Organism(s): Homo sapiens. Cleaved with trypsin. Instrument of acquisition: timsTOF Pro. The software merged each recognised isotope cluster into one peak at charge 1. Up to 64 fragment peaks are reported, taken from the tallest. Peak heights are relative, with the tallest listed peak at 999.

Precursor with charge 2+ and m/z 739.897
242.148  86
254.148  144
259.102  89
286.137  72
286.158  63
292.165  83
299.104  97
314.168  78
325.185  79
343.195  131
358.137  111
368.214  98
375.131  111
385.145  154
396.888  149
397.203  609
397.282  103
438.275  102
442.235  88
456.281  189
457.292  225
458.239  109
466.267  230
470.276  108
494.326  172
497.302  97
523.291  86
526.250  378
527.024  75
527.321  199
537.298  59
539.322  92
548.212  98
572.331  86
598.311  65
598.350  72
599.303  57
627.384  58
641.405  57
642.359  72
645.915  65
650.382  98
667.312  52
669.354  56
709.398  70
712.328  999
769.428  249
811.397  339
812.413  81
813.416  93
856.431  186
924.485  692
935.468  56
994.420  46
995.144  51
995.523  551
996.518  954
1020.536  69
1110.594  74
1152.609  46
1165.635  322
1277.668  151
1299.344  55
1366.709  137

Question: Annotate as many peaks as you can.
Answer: y3+ = 397.203, y4+ = 526.250, y5+ = 712.328, y6+ = 811.397, y7+ = 924.485, y8+ = 995.523, y10+ = 1165.635, b3+ = 314.168, y2-H2O+ = 292.165, b5-H2O+ = 466.267, b6-H2O+ = 537.298, b7-H2O+ = 650.382, GIA internal = 242.148, IALV internal = 397.282, ALVW internal = 470.276

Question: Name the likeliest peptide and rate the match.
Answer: IAEGIALVWESYK (0.99)

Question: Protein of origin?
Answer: Cytoplasmic dynein 1 heavy chain 1 (DYNC1H1, Q14204), residues 816 to 828.

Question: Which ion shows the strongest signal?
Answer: m/z 712.328 represents y5+, namely the last 5 residues (WESYK), charge 1+.